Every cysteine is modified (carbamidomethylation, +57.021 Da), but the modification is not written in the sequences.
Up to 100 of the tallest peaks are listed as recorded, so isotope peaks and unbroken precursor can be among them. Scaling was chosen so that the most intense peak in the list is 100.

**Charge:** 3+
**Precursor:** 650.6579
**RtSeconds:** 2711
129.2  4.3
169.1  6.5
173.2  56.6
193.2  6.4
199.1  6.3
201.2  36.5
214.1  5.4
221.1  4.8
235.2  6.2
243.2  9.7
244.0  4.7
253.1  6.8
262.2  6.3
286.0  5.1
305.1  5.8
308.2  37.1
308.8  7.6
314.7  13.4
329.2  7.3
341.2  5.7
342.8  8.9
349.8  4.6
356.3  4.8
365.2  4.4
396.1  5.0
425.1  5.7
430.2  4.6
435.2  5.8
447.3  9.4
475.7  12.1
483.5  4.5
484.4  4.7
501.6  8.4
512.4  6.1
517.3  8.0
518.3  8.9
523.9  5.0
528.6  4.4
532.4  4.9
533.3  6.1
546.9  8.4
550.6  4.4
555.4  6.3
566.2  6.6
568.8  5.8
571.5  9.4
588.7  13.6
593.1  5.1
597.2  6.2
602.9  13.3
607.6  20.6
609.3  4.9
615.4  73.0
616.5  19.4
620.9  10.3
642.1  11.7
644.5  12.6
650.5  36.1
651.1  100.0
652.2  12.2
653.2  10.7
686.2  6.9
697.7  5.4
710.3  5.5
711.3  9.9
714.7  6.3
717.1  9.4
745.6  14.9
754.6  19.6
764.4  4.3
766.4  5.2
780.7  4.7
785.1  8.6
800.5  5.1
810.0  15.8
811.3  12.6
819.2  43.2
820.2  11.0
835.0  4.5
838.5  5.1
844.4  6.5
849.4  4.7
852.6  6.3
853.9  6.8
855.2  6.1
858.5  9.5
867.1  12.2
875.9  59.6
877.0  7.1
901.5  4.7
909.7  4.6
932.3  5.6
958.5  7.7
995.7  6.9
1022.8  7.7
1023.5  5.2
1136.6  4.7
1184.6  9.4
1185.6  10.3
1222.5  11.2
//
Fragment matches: y2 +SR 262.2, y4 +GQ 447.3, y5 +A 518.3, y6 +P 615.4, y6^2 308.2, y9 +TEL 958.5, y11 +PE 1184.6, y11^2 593.1, y14^2 +ADH 754.6, y15^2 +E 819.2, y16^2 +I 875.9, y17^2 +L 932.3, b2 +SL 201.2, b7 766.4, b11 1222.5, b13^2 +LP 717.1, y4-NH3 430.2, b11-H2O^2 602.9, a2 173.2, y6 iso1 616.5
Possible peptides:
* SLIEADHPETELPAGQSR (99%)
Modified residues: none; Theoretical neutral mass: 1948.9490 Da; Mass error: +1.5 ppm; Share of listed intensity explained: 38%

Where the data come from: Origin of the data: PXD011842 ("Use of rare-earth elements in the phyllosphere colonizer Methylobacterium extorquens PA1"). Species sampled: Methylorubrum extorquens PA1. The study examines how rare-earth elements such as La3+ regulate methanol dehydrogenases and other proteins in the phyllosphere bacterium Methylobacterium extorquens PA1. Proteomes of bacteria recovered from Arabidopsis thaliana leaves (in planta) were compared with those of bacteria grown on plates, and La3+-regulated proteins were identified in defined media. Conditions of this sample: strain: PA1; material: bacterial cells. Protein cleavage by trypsin. Mass spectrometer Orbitrap Fusion, fragmentation HCD. The fragment scans are low resolution (about ±0.5 m/z).